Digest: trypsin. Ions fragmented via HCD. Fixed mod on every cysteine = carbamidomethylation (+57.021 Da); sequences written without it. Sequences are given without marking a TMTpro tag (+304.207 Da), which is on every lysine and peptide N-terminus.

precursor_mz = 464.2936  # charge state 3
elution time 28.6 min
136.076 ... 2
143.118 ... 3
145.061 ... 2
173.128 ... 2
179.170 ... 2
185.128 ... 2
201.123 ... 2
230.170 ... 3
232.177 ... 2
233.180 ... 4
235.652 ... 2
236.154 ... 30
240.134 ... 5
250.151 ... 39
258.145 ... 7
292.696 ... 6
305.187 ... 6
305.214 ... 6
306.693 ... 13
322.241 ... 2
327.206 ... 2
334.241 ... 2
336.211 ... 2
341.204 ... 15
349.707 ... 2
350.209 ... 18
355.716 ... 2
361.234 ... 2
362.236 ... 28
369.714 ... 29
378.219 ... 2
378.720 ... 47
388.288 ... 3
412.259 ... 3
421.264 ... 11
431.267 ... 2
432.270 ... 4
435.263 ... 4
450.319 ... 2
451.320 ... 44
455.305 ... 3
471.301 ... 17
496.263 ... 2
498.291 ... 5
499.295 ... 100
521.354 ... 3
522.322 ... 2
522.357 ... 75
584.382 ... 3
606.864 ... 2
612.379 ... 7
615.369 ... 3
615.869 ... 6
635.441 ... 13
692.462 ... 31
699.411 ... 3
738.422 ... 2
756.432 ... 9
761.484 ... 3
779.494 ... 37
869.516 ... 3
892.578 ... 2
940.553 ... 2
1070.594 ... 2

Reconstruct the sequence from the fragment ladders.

Precursor neutral mass is 1389.859 Da (m/z 464.2936, charge state 3+).

Start at 19.018 (water plus a proton) and follow the y series from the C-terminus:
y1 451.320: +432.302 = K(+304.21)
y2 522.357: +71.037 = A
y3 635.441: +113.084 = L/I
y4 692.462: +57.021 = G
y5 779.494: +87.032 = S
y6 892.578: +113.084 = L/I
From the end of the y ladder to the whole peptide (MH+): 498.29 = a gap, perhaps G + H, after taking off the terminal +304.21

Stepping through the b ions from the N-terminus, beginning from a proton (1.007):
b1 362.236: +361.229 = G with the terminal +304.21
b2 499.295: +137.059 = H
b3 612.379: +113.084 = L/I
b4 699.411: +87.032 = S
b5 756.432: +57.021 = G
b6 869.516: +113.084 = L/I
b7 940.553: +71.037 = A
End of the b ladder to MH+ - H2O: 432.30 = K(+304.21)

The peptide GHLSGLAK is the match, with a theoretical mass of 1389.859 Da. The masses do not tell L from I, so that choice is not read from the ladders.

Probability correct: 0.99
Fragment assignments: {"145.061": "internal SG", "173.128": "internal LS-CO", "185.128": "internal LA", "201.123": "internal LS", "240.134": "internal LSG-H2O", "250.151": "b2++", "258.145": "internal LSG", "305.214": "whole tag", "306.693": "b3++", "334.241": "a1", "341.204": "b4-H2O++", "350.209": "b4++", "362.236": "b1", "369.714": "b5-H2O++", "378.720": "b5++", "435.263": "b6++", "451.320": "y1", "471.301": "a2", "499.295": "b2", "522.357": "y2", "584.382": "a3", "612.379": "b3", "635.441": "y3", "692.462": "y4", "699.411": "b4", "738.422": "b5-H2O", "756.432": "b5", "761.484": "y5-H2O", "779.494": "y5", "869.516": "b6", "892.578": "y6", "940.553": "b7"}